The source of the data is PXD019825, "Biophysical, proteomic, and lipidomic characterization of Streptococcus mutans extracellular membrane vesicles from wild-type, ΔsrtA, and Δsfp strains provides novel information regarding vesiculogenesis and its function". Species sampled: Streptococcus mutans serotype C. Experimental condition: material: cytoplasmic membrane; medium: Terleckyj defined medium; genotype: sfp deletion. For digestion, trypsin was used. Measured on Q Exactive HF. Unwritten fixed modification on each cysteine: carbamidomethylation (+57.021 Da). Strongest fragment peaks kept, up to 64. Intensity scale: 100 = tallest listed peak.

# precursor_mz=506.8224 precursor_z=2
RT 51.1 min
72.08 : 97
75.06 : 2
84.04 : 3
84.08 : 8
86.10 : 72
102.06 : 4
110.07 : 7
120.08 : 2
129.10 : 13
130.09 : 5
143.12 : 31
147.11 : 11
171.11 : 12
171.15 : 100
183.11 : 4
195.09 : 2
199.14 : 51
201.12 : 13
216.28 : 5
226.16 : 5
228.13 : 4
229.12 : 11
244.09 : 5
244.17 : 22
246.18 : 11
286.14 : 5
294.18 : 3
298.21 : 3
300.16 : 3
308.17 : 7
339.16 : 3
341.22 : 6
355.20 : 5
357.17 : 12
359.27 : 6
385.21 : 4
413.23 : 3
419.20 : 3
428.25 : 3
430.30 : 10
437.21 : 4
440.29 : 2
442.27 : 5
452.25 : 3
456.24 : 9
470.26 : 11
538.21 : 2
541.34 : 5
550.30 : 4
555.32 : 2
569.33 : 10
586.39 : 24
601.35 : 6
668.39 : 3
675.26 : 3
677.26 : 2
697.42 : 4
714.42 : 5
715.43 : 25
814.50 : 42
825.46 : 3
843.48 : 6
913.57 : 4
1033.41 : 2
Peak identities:
y1	147.11
y2	246.18
y3	359.27
y4	430.30
y6	586.39
y7	715.43
y8	814.50
y9	913.57
b2	199.14
b3	298.21
y1-H2O	129.10
y1-NH3	130.09
y7-H2O	697.42
a2	171.15
internal VA-CO	143.12
internal VA	171.11
internal VE-CO	201.12
internal GVA	228.13
internal VE	229.12
internal VEG	286.14
internal GVAI	341.22
internal VVEG	385.21
immonium V	72.08
immonium E-H2O	84.04
immonium K-NH3	84.08
immonium L/I	86.10
immonium E	102.06
Plausible peptides:
1. VVVEGVAIVK | 99%
Modifications: none
Elemental formula: C47H85N11O13
Explained intensity: 76%
Backbone bonds with an ion: 8 of 9
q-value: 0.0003
Protein's organism: Streptococcus mutans
Neutral mass: 1011.630 Da